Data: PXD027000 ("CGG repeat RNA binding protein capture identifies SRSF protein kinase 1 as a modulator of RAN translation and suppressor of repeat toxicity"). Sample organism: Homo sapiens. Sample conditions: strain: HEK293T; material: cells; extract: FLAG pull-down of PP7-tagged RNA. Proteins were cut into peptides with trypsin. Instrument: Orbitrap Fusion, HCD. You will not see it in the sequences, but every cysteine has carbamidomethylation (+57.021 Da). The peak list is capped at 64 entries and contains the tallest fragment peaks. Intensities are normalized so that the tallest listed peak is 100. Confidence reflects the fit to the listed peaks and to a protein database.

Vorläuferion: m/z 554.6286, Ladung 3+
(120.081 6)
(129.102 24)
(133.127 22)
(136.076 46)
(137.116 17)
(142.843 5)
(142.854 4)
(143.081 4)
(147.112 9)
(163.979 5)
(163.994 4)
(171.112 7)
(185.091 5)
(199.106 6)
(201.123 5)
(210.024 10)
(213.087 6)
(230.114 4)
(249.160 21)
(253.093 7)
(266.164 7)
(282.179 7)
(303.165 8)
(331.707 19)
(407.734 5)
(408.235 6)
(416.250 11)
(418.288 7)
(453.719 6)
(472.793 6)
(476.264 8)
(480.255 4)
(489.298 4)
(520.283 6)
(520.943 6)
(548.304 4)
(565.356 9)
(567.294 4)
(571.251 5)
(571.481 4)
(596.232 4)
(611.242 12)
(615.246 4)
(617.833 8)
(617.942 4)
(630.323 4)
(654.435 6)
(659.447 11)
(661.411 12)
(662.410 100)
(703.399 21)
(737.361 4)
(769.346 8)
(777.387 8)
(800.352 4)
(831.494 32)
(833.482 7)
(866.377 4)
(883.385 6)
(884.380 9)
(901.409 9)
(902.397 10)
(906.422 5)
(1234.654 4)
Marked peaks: 282.179 y2 +PR[Label:13C(6)15N(4)], 418.288 y3 +K[Label:13C(6)15N(2)], 565.356 y4 +F, 662.410 y5 +P, 331.707 y5^2, 1234.654 y11, 617.833 y11^2, 520.943 y14^3 +PTQ, 199.106 b2 +TP, 901.409 b9, 769.346 b8-H2O, 883.385 b9-H2O, 884.380 b9-NH3, 171.112 a2, 120.081 immonium F
Sequence: TPTQTNGSNVPFK[Label:13C(6)15N(2)]PR[Label:13C(6)15N(4)]
Match confidence: 0.99
PTMs: a heavy SILAC label on K13 and a heavy SILAC label on R15 | Error: -0.7 ppm | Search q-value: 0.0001 | Protein match: General transcription factor II-I (GTF2I, P78347) | Position in protein: 703-717 | Species: Homo sapiens